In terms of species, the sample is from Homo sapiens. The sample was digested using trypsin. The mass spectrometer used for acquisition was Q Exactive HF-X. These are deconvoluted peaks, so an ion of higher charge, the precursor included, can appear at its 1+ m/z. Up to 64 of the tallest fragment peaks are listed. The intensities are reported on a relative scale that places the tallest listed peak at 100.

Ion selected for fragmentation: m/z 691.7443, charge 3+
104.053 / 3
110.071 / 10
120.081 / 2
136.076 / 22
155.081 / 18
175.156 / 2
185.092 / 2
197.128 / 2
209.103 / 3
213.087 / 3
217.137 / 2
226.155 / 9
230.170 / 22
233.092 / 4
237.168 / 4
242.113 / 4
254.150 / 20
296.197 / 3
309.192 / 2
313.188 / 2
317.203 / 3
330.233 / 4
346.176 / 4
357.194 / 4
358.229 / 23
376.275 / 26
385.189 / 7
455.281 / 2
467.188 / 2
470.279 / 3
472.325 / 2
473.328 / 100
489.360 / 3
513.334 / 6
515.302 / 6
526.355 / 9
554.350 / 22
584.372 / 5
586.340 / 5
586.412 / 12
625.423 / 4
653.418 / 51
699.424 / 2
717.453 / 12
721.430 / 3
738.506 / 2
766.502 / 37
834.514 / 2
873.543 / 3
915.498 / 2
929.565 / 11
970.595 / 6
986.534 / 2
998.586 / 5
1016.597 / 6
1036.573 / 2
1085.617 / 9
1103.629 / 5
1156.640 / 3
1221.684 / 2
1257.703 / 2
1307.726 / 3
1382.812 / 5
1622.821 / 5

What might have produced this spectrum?
[TMT6plex]-QPVVIYSSPGVMLPK[TMT6plex]
Est. probability: 0.99

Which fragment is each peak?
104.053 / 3 Imm-M
110.071 / 10 unassigned
120.081 / 2 unassigned
136.076 / 22 Imm-Y
155.081 / 18 int. PG
175.156 / 2 unassigned
185.092 / 2 int. SP
197.128 / 2 int. PV
209.103 / 3 unassigned
213.087 / 3 unassigned
217.137 / 2 unassigned
226.155 / 9 unassigned
230.170 / 22 whole tag
233.092 / 4 unassigned
237.168 / 4 y2++
242.113 / 4 int. SPG
254.150 / 20 int. PGV
296.197 / 3 int. PVV
309.192 / 2 unassigned
313.188 / 2 unassigned
317.203 / 3 unassigned
330.233 / 4 a1+
346.176 / 4 unassigned
357.194 / 4 unassigned
358.229 / 23 b1+
376.275 / 26 y1+
385.189 / 7 int. PGVM
455.281 / 2 b2+
467.188 / 2 unassigned
470.279 / 3 unassigned
472.325 / 2 unassigned
473.328 / 100 y2+
489.360 / 3 unassigned
513.334 / 6 unassigned
515.302 / 6 unassigned
526.355 / 9 a3+
554.350 / 22 b3+
584.372 / 5 unassigned
586.340 / 5 unassigned
586.412 / 12 y3+
625.423 / 4 a4+
653.418 / 51 b4+
699.424 / 2 unassigned
717.453 / 12 y4+
721.430 / 3 unassigned
738.506 / 2 a5+
766.502 / 37 b5+
834.514 / 2 unassigned
873.543 / 3 y6+
915.498 / 2 unassigned
929.565 / 11 b6+
970.595 / 6 y7+
986.534 / 2 unassigned
998.586 / 5 b7-H2O+
1016.597 / 6 b7+
1036.573 / 2 unassigned
1085.617 / 9 b8-H2O+
1103.629 / 5 b8+
1156.640 / 3 unassigned
1221.684 / 2 unassigned
1257.703 / 2 b10+
1307.726 / 3 y10+
1382.812 / 5 unassigned
1622.821 / 5 unassigned

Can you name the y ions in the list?
y1, y2, y3, y4, y6, y7 and y10.